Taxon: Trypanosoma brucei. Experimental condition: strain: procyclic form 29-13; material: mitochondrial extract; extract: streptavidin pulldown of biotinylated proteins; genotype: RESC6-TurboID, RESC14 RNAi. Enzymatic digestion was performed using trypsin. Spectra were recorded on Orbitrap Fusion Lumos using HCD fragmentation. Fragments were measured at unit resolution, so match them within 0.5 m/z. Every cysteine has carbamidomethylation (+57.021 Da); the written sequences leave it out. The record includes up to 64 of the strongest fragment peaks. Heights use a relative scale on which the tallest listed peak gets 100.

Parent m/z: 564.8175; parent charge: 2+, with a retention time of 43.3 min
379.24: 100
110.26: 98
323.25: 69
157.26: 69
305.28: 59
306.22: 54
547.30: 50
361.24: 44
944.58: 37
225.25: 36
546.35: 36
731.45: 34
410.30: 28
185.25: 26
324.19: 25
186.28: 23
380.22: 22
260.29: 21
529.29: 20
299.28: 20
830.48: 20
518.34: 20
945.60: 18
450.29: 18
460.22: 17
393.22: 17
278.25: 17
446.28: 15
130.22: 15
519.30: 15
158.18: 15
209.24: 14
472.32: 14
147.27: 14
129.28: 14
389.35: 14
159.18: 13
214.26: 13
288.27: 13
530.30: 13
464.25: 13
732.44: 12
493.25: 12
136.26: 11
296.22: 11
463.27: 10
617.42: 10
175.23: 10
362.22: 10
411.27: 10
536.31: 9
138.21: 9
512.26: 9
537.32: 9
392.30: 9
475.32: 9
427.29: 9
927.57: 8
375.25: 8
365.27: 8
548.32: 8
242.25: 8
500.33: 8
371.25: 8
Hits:
  ALNVNVEEIK: secure, 99%
Elemental formula: C49H85N13O17
Mass error: +1.6 ppm
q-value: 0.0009
Protein's organism: Trypanosoma brucei
Observed mass: 1127.620 Da
Residues whose order the peaks leave open: A1-L2
Marked peaks: y(1) = 147.27, a(2) = 157.26, b(2) = 185.25, y(2)-H2O = 242.25, y(2) = 260.29, b(3) = 299.28, y(3)-H2O = 371.25, y(3) = 389.35, y(4)-H2O = 500.33, b(5) = 512.26, y(4) = 518.34, y(5) = 617.42, y(6) = 731.45, y(6) M+1 = 732.44, y(7) = 830.48, y(8)-NH3 = 927.57, y(8) = 944.58, y(8) M+1 = 945.60